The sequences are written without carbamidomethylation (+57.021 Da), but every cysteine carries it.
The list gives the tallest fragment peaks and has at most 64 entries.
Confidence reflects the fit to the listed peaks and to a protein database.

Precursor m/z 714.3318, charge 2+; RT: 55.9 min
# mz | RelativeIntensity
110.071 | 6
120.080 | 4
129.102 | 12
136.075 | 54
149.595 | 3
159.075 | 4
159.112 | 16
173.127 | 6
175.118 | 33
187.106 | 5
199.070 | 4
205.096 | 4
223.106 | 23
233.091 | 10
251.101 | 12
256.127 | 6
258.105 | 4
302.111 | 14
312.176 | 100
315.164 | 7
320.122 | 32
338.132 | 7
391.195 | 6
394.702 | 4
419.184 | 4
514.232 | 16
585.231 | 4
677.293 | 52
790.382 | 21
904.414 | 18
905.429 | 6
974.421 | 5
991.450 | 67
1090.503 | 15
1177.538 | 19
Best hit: YSSVSNIYSDHR [0.99]
PTMs: none | Chemical formula: C61H90N18O22 | Calculated mass: 1426.6477 Da | Backbone bonds with an ion: 9 of 11 | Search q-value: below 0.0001 | Protein match: Protein bassoon (Bsn, O88737) | Position in protein: 2066-2077 | Measured neutral mass: 1426.649 Da
Peak identities: immonium H at 110.071; immonium Y at 136.075; internal SV-CO at 159.112; y1 at 175.118; internal SV at 187.106; a2 at 223.106; b2-H2O at 233.091; b2 at 251.101; y2 at 312.176; internal SNI at 315.164; b3-H2O at 320.122; b3 at 338.132; internal NIY at 391.195; b4-H2O at 419.184; y4 at 514.232; y5 at 677.293; y6 at 790.382; y7 at 904.414; y8-NH3 at 974.421; y8 at 991.450; y9 at 1090.503; y10 at 1177.538

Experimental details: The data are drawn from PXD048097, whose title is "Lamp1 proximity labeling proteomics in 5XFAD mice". The sample was sourced from Mus musculus. Conditions of this sample: treatment: proximity labeling with Lamp1 bait. Proteins were subjected to digestion with trypsin. Note that the data were acquired on Q Exactive with HCD fragmentation.